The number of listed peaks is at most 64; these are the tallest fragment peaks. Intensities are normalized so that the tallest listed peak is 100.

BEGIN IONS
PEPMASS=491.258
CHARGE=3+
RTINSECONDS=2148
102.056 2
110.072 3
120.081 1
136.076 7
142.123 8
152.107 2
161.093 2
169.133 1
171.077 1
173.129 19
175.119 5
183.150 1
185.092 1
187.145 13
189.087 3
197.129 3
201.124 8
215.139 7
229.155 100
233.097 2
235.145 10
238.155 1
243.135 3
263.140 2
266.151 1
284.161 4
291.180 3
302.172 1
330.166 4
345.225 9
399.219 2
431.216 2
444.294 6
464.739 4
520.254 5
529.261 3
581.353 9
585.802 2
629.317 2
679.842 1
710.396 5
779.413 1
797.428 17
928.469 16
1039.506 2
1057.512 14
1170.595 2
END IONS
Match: ITSLEMSEHVGIR
Posterior probability: 99%
Mods: none | Elemental formula: C62H106N18O21S | Calculated monoisotopic mass: 1470.7501 Da | Share of listed intensity explained: 57% | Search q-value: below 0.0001 | Residues whose order the peaks leave open: G11-I12
Ion assignments:
y1: 175.119
y3: 345.225
y4: 444.294
y5: 581.353
y5++: 291.180
y6: 710.396
y7: 797.428
y7++: 399.219
y8: 928.469
y8++: 464.739
y9: 1057.512
y9++: 529.261
y10: 1170.595
y10++: 585.802
y11++: 629.317
y12++: 679.842
b2: 215.139
b3: 302.172
y7-H2O: 779.413
y9-H2O: 1039.506
y9-H2O++: 520.254
b2-H2O: 197.129
b3-H2O: 284.161
a2: 187.145
int(TS-CO): 161.093
int(TS-H2O): 171.077
int(SL-CO): 173.129
int(TS): 189.087
int(SL): 201.124
int(LE): 243.135
int(SLE): 330.166
int(TSLE): 431.216
imm(E): 102.056
imm(H): 110.072

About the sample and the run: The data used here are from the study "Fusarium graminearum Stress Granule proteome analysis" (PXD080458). The origin of the sample is Fusarium graminearum. The sample: extract: stress granule-enriched fraction. Proteins were cut into peptides with trypsin. The instrument used was Q Exactive.